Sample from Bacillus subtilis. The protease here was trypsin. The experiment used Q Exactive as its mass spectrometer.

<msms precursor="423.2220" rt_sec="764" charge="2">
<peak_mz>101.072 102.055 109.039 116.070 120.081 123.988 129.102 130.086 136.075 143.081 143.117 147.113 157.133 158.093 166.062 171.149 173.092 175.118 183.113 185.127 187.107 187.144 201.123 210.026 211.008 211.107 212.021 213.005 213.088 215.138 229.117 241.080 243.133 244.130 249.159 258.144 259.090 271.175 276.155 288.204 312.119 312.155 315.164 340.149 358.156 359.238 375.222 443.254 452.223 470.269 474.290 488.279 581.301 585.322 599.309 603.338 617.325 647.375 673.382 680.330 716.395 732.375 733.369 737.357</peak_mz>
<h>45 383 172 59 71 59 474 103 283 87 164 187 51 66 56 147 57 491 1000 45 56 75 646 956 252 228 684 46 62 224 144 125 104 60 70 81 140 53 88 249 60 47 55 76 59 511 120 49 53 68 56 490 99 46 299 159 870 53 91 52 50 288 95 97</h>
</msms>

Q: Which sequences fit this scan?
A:
#1 EVEEALR, near certain

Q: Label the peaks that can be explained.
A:
  175.118 y1
  288.204 y2
  359.238 y3
  488.279 y4
  617.325 y5
  716.395 y6
  229.117 b2
  358.156 b3
  158.093 y1-NH3
  271.175 y2-NH3
  470.269 y4-H2O
  599.309 y5-H2O
  211.107 b2-H2O
  340.149 b3-H2O
  102.055 a1
  201.123 a2

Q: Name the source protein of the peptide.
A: Cell shape-determining protein Mbl (mbl, P39751), residues 243 to 249.

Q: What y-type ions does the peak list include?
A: y1, y2, y3, y4, y5 and y6.